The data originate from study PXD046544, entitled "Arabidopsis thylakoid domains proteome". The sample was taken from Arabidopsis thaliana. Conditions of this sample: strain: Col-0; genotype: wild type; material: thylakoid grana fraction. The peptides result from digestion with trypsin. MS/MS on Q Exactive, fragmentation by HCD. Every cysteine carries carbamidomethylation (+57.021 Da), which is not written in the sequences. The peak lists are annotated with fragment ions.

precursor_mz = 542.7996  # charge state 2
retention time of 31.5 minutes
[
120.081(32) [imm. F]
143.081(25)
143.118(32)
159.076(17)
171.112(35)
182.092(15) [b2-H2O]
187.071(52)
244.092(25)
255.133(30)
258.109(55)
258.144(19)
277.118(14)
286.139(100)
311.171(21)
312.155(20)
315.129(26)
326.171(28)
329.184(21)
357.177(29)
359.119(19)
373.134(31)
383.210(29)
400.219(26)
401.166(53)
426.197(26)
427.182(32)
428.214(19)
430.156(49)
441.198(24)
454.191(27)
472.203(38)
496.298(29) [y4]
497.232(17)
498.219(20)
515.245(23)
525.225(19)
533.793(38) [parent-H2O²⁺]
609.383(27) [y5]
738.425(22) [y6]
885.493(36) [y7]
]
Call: QAFELIHAR
Probability: 95%
Close rivals: none in contention
PTMs: none
Formula: C49H77N15O13
Calculated monoisotopic mass: 1083.5825 Da
Intensity explained: 17%
Cleavages seen: 4 of 8
Observed mass: 1083.585 Da
Cleavage: one end was not made by the enzyme